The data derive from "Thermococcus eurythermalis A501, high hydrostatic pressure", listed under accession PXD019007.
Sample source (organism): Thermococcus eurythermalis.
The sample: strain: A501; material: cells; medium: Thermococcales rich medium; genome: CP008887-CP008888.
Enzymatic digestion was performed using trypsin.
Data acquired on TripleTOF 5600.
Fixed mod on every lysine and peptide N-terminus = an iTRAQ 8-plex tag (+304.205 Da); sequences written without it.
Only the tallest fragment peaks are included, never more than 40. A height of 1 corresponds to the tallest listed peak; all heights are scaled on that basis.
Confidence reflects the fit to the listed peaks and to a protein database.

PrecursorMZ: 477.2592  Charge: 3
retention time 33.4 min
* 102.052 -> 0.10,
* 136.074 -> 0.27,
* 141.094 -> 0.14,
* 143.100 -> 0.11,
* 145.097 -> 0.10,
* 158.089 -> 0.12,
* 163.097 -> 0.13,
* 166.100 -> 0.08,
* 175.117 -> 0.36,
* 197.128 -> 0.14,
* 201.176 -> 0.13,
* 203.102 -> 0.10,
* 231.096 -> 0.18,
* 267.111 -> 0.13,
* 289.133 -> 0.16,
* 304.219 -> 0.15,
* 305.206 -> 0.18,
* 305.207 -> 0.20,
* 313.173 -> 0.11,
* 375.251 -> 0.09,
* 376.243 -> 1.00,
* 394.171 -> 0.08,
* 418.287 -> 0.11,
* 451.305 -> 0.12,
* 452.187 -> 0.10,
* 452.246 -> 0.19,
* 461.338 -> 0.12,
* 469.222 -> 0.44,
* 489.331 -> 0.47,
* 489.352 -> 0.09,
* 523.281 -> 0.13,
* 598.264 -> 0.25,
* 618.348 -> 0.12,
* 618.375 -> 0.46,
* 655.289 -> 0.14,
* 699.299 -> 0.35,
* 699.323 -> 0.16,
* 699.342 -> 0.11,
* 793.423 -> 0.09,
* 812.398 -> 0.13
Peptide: ALEITEYMR (0.99)
Modifications: only the fixed ones | Molecular formula: C56[13C]7H104N15[15N]O19S | Explained intensity: 56% | Bond coverage: 7 of 8 | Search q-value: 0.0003 | Order taken from the database: Y7-M8
Fragment ions: 136.074 imm. Y | 158.089 y_1-NH3 | 175.117 y_1 | 203.102 internal TE-CO | 231.096 internal TE | 289.133 y_2-NH3 | 376.243 b_1 | 452.187 y_3-NH3 | 461.338 a_2 | 469.222 y_3 | 489.331 b_2 | 598.264 y_4 | 618.375 b_3 | 699.323 y_5 | 812.398 y_6